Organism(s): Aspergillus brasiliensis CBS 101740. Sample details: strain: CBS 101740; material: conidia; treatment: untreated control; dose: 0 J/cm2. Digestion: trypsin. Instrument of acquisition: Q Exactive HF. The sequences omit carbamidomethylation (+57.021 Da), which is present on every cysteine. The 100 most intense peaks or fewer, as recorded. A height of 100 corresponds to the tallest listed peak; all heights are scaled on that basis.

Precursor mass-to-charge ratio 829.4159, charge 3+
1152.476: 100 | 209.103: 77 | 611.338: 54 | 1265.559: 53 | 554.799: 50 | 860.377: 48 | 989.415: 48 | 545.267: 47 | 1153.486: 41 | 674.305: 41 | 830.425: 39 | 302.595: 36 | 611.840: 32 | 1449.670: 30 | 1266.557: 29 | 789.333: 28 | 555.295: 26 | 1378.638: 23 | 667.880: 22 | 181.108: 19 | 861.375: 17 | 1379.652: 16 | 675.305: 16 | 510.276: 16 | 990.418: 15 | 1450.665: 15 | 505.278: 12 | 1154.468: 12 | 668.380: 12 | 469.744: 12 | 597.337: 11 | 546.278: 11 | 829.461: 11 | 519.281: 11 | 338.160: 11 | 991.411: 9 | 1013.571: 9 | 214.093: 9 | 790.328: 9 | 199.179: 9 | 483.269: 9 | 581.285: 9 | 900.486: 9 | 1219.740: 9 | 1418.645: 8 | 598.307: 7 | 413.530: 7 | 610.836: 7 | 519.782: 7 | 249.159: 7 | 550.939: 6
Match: HAFKNPDKVAIIYEADEPSEGR
Probability correct: 99%
Other candidates: none found
Calculated mass: 2485.2238 Da | Precursor error: +0.9 ppm | Backbone bonds with an ion: 12 of 21 | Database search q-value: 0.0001 | Species: Aspergillus brasiliensis | Measured neutral mass: 2485.226 Da | Order not shown by the fragments: H1-A2, F3-N5, P6-K8, P18-R22
Peak labels: y10 = 1152.476 | b2 = 209.103 | b11²⁺ = 611.338 | y11 = 1265.559 | b10²⁺ = 554.799 | y8 = 860.377 | y9 = 989.415 | y5 = 545.267 | y10+i = 1153.486 | y6 = 674.305 | b11²⁺+i = 611.840 | y13 = 1449.670 | y11+i = 1266.557 | y7 = 789.333 | y12 = 1378.638 | b12²⁺ = 667.880 | a2 = 181.108 | y8+i = 861.375 | y12+i = 1379.652 | y6+i = 675.305 | b9-H2O²⁺ = 510.276 | y9+i = 990.418 | y13+i = 1450.665 | b12²⁺+i = 668.380 | b8²⁺ = 469.744 | b10-NH3²⁺ = 546.278 | b9²⁺ = 519.281 | b3-H2O = 338.160 | b5-NH3 = 581.285 | b5 = 598.307 | b9²⁺+i = 519.782